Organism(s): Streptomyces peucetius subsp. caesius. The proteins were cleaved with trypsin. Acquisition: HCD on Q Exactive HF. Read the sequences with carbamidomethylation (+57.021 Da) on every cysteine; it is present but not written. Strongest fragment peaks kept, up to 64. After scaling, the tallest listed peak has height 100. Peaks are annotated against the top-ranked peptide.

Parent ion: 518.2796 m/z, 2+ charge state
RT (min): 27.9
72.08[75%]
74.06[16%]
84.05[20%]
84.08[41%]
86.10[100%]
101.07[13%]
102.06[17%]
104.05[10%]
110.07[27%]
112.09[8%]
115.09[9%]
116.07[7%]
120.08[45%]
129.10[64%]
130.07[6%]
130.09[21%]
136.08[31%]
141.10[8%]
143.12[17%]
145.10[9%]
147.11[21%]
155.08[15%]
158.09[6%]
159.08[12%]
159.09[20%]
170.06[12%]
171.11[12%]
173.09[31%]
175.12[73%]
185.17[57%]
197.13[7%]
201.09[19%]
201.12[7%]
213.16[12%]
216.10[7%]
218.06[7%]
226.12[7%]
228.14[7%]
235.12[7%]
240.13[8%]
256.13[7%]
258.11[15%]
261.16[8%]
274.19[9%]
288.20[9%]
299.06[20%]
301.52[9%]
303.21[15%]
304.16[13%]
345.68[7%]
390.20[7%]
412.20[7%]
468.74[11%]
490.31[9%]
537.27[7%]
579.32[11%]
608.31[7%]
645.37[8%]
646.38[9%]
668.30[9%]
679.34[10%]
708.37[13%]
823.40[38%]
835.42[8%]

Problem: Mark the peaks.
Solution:
y1: 175.12
y2: 303.21
y4: 579.32
y5: 708.37
y6: 823.40
y6^2: 412.20
y7^2: 468.74
b2: 213.16
y1-NH3: 158.09
y5-H2O^2: 345.68
a2: 185.17
immonium V: 72.08
immonium E-H2O: 84.05
immonium K-NH3: 84.08
immonium L/I: 86.10
immonium E: 102.06
immonium R-NH3: 112.09
immonium F: 120.08

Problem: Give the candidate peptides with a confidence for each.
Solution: VLDEFEKR
Confidence in the match: very high
Other possibilities: none close

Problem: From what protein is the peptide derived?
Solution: ABC transporter substrate-binding protein (OGH68_13550, A0ABY6I6D0), residues 75 to 82.

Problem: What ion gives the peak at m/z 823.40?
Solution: At m/z 823.40 the ion is y6, which denotes the last 6 residues (DEFEKR), charge 1+.

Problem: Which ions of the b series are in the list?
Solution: b2.